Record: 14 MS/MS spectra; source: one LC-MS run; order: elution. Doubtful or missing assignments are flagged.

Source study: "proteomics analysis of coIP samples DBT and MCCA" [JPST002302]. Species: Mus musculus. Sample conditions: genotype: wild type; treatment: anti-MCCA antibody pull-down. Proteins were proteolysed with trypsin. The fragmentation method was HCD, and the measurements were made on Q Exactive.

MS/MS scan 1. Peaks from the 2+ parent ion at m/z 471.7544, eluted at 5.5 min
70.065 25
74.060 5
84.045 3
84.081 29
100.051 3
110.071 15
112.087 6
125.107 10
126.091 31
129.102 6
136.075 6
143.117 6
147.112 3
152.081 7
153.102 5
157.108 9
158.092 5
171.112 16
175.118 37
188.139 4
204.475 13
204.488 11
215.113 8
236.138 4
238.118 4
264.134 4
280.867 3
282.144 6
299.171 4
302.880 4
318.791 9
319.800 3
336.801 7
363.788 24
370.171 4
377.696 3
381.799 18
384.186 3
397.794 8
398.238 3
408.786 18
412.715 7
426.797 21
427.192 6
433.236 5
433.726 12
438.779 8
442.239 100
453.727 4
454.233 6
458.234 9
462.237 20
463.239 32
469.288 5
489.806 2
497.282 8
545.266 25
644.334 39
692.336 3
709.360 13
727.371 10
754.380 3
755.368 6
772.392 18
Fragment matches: y1+ at 175.12; y4+ at 458.23; y5+ at 545.27; y6+ at 644.33; y7+ at 772.39; b1+ at 171.11; b2+ at 299.17; b3+ at 398.24; y1-H2O+ at 157.11; y1-NH3+ at 158.09; y3-NH3+ at 384.19; y5-H2O++ at 264.13; y7-H2O+ at 754.38; y7-NH3+ at 755.37; y7-H2O++ at 377.70; b2-NH3+ at 282.14; a1+ at 143.12; precursor-NH3++ at 463.24; immonium P at 70.07; immonium E-H2O at 84.05; immonium K-NH3 at 84.08; immonium R-NH3 at 112.09
Possible peptides: {"(ac)-KQVSGPER": "90%"}
Intensity explained: 39%
Cleavages seen: 5 of 7
Residues whose order the peaks leave open: G5-E7

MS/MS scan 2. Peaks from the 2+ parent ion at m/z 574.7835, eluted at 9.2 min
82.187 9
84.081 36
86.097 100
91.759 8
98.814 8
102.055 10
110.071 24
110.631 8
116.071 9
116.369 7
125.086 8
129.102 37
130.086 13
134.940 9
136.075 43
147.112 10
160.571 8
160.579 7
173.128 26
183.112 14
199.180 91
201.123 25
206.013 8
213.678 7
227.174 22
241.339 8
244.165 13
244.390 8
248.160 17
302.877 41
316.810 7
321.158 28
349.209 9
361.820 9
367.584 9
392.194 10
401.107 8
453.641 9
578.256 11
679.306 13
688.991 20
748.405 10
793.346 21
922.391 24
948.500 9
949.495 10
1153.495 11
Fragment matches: y1+ at 147.11; y2+ at 321.16; y3+ at 392.19; y5+ at 578.26; y6+ at 679.31; y7+ at 793.35; y8+ at 922.39; b2+ at 227.17; y1-H2O+ at 129.10; y1-NH3+ at 130.09; a2+ at 199.18; immonium K-NH3 at 84.08; immonium L/I at 86.10; immonium E at 102.06
Possible peptides: {"LIENTDAAC(pam)K": "75%"}

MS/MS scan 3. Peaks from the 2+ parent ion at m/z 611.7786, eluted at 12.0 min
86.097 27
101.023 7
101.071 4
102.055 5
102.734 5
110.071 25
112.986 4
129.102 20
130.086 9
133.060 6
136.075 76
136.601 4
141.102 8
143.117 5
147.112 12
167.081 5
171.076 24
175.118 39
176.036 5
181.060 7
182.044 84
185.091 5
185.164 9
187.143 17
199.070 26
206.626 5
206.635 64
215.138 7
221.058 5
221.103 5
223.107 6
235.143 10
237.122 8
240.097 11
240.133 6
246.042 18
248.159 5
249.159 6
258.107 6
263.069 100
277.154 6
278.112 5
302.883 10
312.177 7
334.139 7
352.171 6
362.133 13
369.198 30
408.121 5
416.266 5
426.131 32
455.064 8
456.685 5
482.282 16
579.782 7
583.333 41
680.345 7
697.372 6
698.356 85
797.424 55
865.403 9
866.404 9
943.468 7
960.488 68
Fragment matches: y1+ at 175.12; y2+ at 312.18; y3+ at 369.20; y4+ at 482.28; y5+ at 583.33; y6+ at 698.36; y7+ at 797.42; y8+ at 960.49; b2+ at 263.07; b3+ at 426.13; y3-NH3+ at 352.17; y6-H2O+ at 680.35; y8-NH3+ at 943.47; b2-CH4SO+ at 199.07; b3-CH4SO+ at 362.13; b3-H2O+ at 408.12; precursor-CH4SO++ at 579.78; int. TI-CO at 187.14; int. TI at 215.14; immonium L/I at 86.10; immonium H at 110.07; immonium Y at 136.08
Possible peptides: {"DM(ox)YVN(deam)TIGHR": "99%"}
Intensity explained: 61%
Cleavages seen: 8 of 9
Residues whose order the peaks leave open: D1-M2

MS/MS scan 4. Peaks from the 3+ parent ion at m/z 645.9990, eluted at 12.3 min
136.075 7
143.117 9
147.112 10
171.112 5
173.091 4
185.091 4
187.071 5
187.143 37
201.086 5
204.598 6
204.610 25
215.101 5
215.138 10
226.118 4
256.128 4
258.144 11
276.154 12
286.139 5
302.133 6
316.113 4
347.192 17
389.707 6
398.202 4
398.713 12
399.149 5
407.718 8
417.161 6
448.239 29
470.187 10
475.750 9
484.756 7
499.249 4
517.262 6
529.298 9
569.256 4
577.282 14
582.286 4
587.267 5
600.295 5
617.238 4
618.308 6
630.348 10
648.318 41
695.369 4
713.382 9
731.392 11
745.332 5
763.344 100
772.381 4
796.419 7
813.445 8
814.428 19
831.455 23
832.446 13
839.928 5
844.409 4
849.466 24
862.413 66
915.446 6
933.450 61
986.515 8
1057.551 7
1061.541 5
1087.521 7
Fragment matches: none made
Possible peptides: no confident match

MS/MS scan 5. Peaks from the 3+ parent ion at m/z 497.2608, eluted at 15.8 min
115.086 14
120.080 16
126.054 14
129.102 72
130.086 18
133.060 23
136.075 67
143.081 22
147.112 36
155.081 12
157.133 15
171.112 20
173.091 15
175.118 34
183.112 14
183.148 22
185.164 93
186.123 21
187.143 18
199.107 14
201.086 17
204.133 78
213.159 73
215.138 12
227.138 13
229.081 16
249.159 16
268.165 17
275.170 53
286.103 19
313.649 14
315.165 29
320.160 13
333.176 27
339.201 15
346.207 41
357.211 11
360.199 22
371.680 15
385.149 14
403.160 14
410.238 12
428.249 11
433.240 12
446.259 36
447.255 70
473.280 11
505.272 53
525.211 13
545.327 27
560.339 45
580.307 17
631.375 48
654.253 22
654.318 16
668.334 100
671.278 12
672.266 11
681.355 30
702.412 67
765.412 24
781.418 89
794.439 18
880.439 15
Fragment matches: y1+ at 147.11; y2+ at 204.13; y3+ at 275.17; y4+ at 346.21; y5+ at 447.26; y6+ at 560.34; y7+ at 631.38; y8+ at 702.41; y13++ at 681.36; y1-H2O+ at 129.10; y1-NH3+ at 130.09; y2-H2O+ at 186.12; b5-H2O+ at 671.28; b5-NH3+ at 672.27; int. AALT at 357.21
Possible peptides: {"QM(ox)K(ac)NEVAALTAAGK": "55%", "(ac)-QM(ox)KNEVAALTAAGK": "35%"}
The site of the modification is ambiguous.

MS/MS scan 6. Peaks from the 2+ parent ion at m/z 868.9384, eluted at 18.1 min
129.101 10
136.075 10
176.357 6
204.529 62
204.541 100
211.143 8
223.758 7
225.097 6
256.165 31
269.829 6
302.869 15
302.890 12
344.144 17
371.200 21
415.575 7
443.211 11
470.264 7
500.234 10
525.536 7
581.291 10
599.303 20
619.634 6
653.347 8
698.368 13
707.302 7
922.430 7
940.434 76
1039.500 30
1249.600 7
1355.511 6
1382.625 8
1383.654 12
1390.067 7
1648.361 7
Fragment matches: y3+ at 371.20; y8+ at 940.43; y9+ at 1039.50; y12+ at 1382.63; b3+ at 256.17; b5+ at 470.26; b6+ at 599.30; b7+ at 698.37; y8-H2O+ at 922.43; b6-H2O+ at 581.29; b12-H2O+ at 1249.60; a2+ at 129.10; int. HS at 225.10; int. VDE at 344.14; int. VVDE at 443.21
Possible peptides: {"VGVVDEVVPEDQ(deam)VHSK": "55%"}

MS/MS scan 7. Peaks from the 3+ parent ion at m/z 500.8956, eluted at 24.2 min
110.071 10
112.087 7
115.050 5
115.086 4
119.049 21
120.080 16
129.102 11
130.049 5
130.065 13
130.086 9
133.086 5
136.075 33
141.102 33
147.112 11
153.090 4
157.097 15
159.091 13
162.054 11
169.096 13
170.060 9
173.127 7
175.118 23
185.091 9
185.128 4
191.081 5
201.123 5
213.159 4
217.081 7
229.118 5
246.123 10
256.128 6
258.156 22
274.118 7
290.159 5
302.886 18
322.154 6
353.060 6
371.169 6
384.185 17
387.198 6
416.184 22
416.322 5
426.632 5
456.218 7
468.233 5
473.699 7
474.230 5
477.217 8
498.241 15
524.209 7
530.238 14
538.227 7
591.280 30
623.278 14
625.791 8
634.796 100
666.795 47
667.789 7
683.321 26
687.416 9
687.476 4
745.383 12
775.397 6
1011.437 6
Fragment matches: y1+ at 175.12; y2+ at 322.15; y7++ at 416.18; y8++ at 473.70; y9++ at 530.24; y10++ at 623.28; y11++ at 666.80; y12+++ at 477.22; b2+ at 169.10; b3+ at 256.13; y2-CH4SO+ at 258.16; y7-CH4SO++ at 384.19; y9-CH4SO++ at 498.24; y10-CH4SO++ at 591.28; y11-CH4SO++ at 634.80; a2+ at 141.10; int. PSW at 371.17; int. SWI at 387.20; immonium R-NH3 at 112.09; immonium W at 159.09
Possible peptides: {"APSWIDTGLSEM(ox)R + a sodium ion in place of a proton (+21.982 Da) (site open)": "90%"}

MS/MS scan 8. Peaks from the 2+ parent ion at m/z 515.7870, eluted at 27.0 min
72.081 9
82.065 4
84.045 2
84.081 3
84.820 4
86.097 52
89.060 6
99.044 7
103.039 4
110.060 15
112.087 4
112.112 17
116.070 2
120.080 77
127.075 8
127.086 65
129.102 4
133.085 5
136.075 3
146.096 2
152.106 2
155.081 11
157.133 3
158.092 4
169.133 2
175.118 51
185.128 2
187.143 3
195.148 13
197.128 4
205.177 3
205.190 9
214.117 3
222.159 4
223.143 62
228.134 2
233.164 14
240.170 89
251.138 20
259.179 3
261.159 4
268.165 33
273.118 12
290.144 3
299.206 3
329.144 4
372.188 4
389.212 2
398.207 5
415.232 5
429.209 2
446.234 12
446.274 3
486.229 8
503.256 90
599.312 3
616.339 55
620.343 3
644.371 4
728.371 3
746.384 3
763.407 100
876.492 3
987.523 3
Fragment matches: y1+ at 175.12; y2+ at 290.14; y3+ at 389.21; y4+ at 446.23; y5+ at 503.26; y6+ at 616.34; y7+ at 763.41; y8+ at 876.49; b1+ at 155.08; b2+ at 268.17; b3+ at 415.23; y1-NH3+ at 158.09; y2-NH3+ at 273.12; y3-NH3+ at 372.19; y4-NH3+ at 429.21; y5-NH3+ at 486.23; y6-NH3+ at 599.31; y7-NH3+ at 746.38; b2-NH3+ at 251.14; b3-NH3+ at 398.21; a1+ at 127.09; a2+ at 240.17; int. GGV at 214.12; int. LGG at 228.13; int. IF-CO at 233.16; int. IF at 261.16; int. GGVD at 329.14; immonium V at 72.08; immonium Q-NH3 at 84.05; immonium L/I at 86.10; immonium R-NH3 at 112.09; immonium F at 120.08
Possible peptides: {"(+26)-QIFLGGVDR": "90%"}
Intensity explained: 78%
Cleavages seen: 8 of 8
Residues whose order the peaks leave open: none

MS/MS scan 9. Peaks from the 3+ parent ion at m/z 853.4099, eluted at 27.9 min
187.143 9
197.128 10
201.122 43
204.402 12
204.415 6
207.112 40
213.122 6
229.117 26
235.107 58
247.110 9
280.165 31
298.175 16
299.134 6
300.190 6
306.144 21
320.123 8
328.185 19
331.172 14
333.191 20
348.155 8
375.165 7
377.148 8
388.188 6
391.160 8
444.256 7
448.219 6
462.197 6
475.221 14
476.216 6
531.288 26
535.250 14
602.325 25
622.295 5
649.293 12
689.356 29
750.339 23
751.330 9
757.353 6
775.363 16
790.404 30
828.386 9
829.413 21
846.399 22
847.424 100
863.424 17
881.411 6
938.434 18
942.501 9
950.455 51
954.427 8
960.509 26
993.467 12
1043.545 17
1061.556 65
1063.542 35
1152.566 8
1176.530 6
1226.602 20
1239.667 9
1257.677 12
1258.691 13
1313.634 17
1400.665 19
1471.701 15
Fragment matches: b2+ at 229.12; b3+ at 328.19; b4+ at 475.22; b7+ at 775.36; b8+ at 846.40; b9+ at 993.47; b11+ at 1176.53; b7-H2O+ at 757.35; b8-H2O+ at 828.39; a2+ at 201.12; a3+ at 300.19
Possible peptides: {"DIVM(ox)TQAAFS(-h2o)NPVTLGTSASFSC(cam)R": "10%", "DIVM(ox)TQAAFSNPVT(-h2o)LGTSASFSC(cam)R": "5%", "DIVM(ox)TQAAFSNPVTLGTS(-h2o)ASFSC(cam)R": "5%", "DIVM(ox)TQAAFSNPVTLGTSASFS(-h2o)C(cam)R": "5%"}
The site of the modification is ambiguous.

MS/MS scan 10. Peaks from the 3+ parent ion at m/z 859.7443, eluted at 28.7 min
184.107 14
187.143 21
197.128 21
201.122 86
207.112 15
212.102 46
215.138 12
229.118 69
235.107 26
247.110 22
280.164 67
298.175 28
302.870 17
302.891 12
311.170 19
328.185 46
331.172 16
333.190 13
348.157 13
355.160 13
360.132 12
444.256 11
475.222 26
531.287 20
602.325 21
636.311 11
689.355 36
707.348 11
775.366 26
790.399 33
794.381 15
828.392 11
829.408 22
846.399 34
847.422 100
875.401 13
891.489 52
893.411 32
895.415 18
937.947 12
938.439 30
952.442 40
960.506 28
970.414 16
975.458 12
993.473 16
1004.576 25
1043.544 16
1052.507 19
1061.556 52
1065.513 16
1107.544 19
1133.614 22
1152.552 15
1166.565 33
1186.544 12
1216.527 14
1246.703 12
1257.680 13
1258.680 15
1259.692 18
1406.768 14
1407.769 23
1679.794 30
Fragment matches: y11+ at 1186.54; b2+ at 229.12; b3+ at 328.19; b4+ at 475.22; b7+ at 775.37; b8+ at 846.40; b9+ at 993.47; y6-H2O++ at 355.16; b8-H2O+ at 828.39; b9-H2O+ at 975.46; a2+ at 201.12; int. PVT-H2O at 280.16; int. PVT at 298.18; int. NPV at 311.17; int. VM(ox)T at 348.16
Possible peptides: {"DIVM(ox)TQAAFSNPVTLGTSASFSC(cam)R with an M+1 precursor": "80%"}

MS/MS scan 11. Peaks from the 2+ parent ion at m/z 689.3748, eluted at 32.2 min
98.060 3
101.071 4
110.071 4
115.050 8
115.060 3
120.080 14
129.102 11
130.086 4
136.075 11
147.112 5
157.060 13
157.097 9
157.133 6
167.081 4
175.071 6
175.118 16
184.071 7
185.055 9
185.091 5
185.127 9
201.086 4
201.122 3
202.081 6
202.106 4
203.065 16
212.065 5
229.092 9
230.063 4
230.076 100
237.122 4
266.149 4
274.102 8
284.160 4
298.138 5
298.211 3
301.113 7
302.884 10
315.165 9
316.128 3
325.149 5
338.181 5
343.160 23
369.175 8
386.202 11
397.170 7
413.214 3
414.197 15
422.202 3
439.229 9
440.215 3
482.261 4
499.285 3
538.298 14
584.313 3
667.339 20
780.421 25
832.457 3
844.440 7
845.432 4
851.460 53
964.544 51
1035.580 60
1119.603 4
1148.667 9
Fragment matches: y1+ at 175.12; y2+ at 338.18; y3+ at 439.23; y4+ at 538.30; y5+ at 667.34; y6+ at 780.42; y7+ at 851.46; y8+ at 964.54; y9+ at 1035.58; y10+ at 1148.67; b2+ at 230.08; b3+ at 343.16; b4+ at 414.20; y3-NH3+ at 422.20; b2-H2O+ at 212.07; b3-H2O+ at 325.15; b4-NH3+ at 397.17; a2+ at 202.08; a3+ at 315.17; a4+ at 386.20; int. IA-CO at 157.13; int. IA at 185.13; int. VT at 201.12; int. IAL at 298.21; immonium Y at 136.08
Possible peptides: {"NN(deam)IALALEVTYR": "85%", "N(deam)NIALALEVTYR": "10%"}
The site of the modification is ambiguous.
Intensity explained: 67%
Cleavages seen: 10 of 11
Residues whose order the peaks leave open: N1-N2

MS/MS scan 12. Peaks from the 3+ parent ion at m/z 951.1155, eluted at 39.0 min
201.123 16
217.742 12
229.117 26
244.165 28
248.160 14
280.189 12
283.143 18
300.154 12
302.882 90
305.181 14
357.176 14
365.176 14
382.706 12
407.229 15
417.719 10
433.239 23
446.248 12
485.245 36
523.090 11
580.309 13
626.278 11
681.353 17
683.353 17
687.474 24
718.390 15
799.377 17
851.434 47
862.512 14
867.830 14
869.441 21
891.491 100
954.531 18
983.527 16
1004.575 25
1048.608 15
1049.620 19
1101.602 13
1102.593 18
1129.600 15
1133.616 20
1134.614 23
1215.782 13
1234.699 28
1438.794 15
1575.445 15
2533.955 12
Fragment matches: y2+ at 248.16; y3+ at 305.18; y5+ at 433.24; y6+ at 580.31; y7+ at 681.35; y9+ at 891.49; y9++ at 446.25
Possible peptides: {"AEDLALYYC(cam)QQYYNYPLTFGAGTK with an M+2 precursor": "85%"}
Intensity explained: 20%
Cleavages seen: 6 of 23
Residues whose order the peaks leave open: A1-Y15, P16-L17, G20-A21, T23-K24

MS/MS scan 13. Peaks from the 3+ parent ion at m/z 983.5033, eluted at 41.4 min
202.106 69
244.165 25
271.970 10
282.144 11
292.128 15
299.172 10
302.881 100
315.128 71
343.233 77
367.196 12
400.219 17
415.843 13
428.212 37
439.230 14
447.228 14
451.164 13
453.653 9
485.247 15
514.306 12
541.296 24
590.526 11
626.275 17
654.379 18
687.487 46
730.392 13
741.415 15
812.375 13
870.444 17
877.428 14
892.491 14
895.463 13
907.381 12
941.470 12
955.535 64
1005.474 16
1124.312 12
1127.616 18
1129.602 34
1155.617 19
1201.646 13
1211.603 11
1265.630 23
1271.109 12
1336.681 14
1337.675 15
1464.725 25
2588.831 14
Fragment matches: y3+ at 343.23; y6+ at 730.39; y7+ at 877.43; y8+ at 1005.47; y10+ at 1265.63; y11+ at 1336.68; y12+ at 1464.73; b3+ at 315.13; b4+ at 428.21; b5+ at 541.30; b6+ at 654.38; b7+ at 741.42; a4+ at 400.22; int. AVQ at 299.17; y11+ isotope at 1337.68
Possible peptides: {"GEQILLSDN(deam)AASLAVQAFLQM(ox)C(cam)NLPVK with an M+1 precursor": "50%", "GEQILLSDNAASLAVQAFLQM(ox)C(cam)NLPVK with an M+2 precursor": "40%"}
A deamidated peptide is hard to tell from a heavier isotope of the unmodified one.

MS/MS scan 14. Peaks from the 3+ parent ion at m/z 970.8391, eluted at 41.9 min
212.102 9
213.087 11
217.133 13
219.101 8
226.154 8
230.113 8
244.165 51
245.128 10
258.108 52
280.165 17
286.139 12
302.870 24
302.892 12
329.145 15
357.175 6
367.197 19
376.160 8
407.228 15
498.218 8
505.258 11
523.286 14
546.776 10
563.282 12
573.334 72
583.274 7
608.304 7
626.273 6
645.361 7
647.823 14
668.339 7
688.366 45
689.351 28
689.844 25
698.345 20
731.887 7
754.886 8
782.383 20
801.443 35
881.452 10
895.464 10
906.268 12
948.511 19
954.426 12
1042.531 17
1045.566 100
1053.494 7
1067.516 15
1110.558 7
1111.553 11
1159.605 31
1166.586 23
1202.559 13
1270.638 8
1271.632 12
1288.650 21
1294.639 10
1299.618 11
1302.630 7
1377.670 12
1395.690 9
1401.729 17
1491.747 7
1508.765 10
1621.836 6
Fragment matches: y5+ at 573.33; y6+ at 688.37; y7+ at 801.44; y8+ at 948.51; y9+ at 1045.57; y9++ at 523.29; y10+ at 1159.61; y11+ at 1288.65; y12+ at 1401.73; b3+ at 286.14; b6+ at 583.27; b9+ at 954.43; b10+ at 1067.52; b11+ at 1166.59; b12+ at 1294.64; b12++ at 647.82; b13+ at 1395.69; b13++ at 698.35; b14+ at 1508.77; b14++ at 754.89; b15+ at 1621.84; y11-H2O+ at 1270.64; y11-NH3+ at 1271.63; b13-H2O+ at 1377.67; b14-NH3+ at 1491.75; int. NP at 212.10; int. DP at 213.09; int. PF-CO at 217.13; int. QT at 230.11; int. PF at 245.13; int. IEN at 357.18
Possible peptides: {"LGDPAEYAHLVQTIIENPFLN(deam)GEVIR with an M+1 precursor": "90%"}
Intensity explained: 55%
Cleavages seen: 15 of 25
Residues whose order the peaks leave open: L1-D3, P4-E6, Y7-H9, G22-R26